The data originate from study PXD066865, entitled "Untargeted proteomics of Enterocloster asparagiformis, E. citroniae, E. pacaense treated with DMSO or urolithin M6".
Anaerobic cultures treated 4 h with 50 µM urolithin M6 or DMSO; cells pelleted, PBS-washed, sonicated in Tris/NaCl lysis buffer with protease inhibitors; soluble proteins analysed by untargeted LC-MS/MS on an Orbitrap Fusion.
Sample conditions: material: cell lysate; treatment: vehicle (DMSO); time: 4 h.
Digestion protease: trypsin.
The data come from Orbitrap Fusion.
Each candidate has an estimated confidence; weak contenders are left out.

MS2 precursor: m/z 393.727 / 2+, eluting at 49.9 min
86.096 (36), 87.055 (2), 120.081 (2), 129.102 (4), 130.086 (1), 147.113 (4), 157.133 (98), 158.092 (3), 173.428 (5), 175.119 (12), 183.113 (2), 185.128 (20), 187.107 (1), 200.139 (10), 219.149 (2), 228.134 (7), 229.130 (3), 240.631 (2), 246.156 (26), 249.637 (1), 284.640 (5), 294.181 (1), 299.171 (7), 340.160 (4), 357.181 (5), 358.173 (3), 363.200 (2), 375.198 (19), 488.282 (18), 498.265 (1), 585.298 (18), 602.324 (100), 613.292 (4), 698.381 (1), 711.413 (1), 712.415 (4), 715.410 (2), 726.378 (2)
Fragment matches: immonium L/I 86.096, immonium N 87.055, a2 157.133, y1-NH3 158.092, y1 175.119, b2 185.128, internal-IN-CO 200.139, internal-IN 228.134, y2-NH3 229.130, y2 246.156, b3 299.171, y3-NH3 358.173, y3 375.198, y4 488.282, y5-NH3 585.298, y5 602.324, y6-NH3 698.381, y6 715.410
Match: AINIEAR, 99%
Elemental formula: C33H59N11O11
Intensity explained: 88%
Bonds covered: 6 of 6
Order taken from the database: none